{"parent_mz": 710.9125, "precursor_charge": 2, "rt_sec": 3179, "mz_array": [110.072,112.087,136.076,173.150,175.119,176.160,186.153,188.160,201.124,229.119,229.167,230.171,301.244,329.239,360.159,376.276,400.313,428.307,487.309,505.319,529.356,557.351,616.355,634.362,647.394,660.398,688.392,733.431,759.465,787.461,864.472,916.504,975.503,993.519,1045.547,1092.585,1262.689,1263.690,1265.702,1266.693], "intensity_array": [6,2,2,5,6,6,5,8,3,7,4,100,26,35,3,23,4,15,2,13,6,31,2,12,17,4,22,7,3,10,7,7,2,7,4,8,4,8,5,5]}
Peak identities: 376.276 -> y1 | 505.319 -> y2 | 634.362 -> y3 | 733.431 -> y4 | 864.472 -> y5 | 993.519 -> y6 | 1092.585 -> y7 | 329.239 -> b1 | 428.307 -> b2 | 557.351 -> b3 | 688.392 -> b4 | 787.461 -> b5 | 916.504 -> b6 | 1045.547 -> b7 | 487.309 -> y2-18 | 616.355 -> y3-18 | 975.503 -> y6-18 | 301.244 -> a1 | 400.313 -> a2 | 529.356 -> a3 | 660.398 -> a4 | 759.465 -> a5 | 201.124 -> int(VE-28) | 229.119 -> int(VE) | 360.159 -> int(VEM) | 230.171 -> whole tag
Interpretation: [TMT6plex]-VVEMVEEK[TMT6plex] (confidence 0.99)
Mods: a TMT 6/10/11-plex tag on the N-terminus and a TMT 6/10/11-plex tag on K8
Formula: C57[13C]8H111N11[15N]2O19S
Precursor mass error: +3.9 ppm
Share of listed intensity explained: 81%
Protein match: La-related protein 1 (Larp1, Q6ZQ58)
Residues: 441-448
Precursor neutral mass: 1419.810 Da
Order not shown by the fragments: none

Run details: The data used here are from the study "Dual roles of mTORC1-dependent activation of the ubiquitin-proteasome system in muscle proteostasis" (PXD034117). The specimen is from Mus musculus. The sample: material: skeletal muscle. Peptides were produced with trypsin as the protease. Mass spectrometer used: Q Exactive HF.